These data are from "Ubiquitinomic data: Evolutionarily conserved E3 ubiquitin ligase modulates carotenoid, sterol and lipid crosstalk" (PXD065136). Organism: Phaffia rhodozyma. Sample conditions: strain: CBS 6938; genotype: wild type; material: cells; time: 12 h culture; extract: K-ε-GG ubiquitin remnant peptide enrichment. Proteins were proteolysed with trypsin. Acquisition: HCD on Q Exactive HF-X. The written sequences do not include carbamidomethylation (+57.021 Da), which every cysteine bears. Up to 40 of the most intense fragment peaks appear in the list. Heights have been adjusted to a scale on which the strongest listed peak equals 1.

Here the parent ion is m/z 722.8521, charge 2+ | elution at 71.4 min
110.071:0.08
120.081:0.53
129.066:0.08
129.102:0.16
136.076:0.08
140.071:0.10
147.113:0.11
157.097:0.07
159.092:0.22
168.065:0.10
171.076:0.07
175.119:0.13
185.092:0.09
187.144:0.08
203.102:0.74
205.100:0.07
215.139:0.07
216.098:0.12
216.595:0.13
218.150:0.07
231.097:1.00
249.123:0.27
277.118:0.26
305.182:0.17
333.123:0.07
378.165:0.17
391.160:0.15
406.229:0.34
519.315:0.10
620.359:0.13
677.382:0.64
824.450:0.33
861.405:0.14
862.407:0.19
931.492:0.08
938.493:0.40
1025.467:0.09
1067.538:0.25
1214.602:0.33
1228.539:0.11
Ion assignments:
* 120.081 = Imm-F
* 129.102 = y1-H2O
* 147.113 = y1
* 187.144 = int TI-CO
* 203.102 = a2
* 215.139 = int TI
* 218.150 = y2
* 231.097 = b2
* 249.123 = int EF-CO
* 277.118 = int EF
* 305.182 = y3
* 378.165 = b3
* 391.160 = int FEN
* 406.229 = y4
* 519.315 = y5
* 620.359 = y6
* 677.382 = y7
* 824.450 = y8
* 938.493 = y9
* 1067.538 = y10
* 1214.602 = y11
Possible identities: {"TEFENFGTITSAK": 0.99}
Chemical formula: C64H97N15O23
Precursor error: +1.0 ppm
Share of listed intensity explained: 76%
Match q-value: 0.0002
Protein: Polyadenylate-binding protein (A0A0F7SJR2)
Residues: 324-336
Observed mass: 1443.690 Da
Residues the ladder does not order: T1-E2